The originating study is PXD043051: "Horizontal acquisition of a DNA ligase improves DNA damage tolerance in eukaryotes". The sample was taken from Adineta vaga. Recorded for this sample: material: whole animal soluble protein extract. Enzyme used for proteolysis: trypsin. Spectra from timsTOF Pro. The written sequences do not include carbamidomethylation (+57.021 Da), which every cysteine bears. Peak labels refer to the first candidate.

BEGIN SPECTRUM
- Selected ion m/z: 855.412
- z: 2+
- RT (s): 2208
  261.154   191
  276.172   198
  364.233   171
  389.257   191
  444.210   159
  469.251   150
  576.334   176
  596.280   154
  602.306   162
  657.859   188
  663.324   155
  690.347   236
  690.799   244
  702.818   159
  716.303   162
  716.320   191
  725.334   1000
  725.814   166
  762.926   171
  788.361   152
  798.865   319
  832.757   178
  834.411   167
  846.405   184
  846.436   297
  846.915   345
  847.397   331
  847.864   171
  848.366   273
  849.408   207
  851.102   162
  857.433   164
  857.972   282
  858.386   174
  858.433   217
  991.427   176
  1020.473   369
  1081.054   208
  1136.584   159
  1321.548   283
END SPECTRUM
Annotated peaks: b3 at 389.257 | b6 at 690.347 | y13-H2O²⁺ at 716.320 | y13²⁺ at 725.334 | y14²⁺ at 798.865 | prec-H2O²⁺ at 846.405 | y9 at 1020.473 | y12 at 1321.548
Peptide: IFKN[Deamidated]GEVAEDYNGPR
Reliability: tentative
Competing matches: -
Precursor neutral mass: 1708.809 Da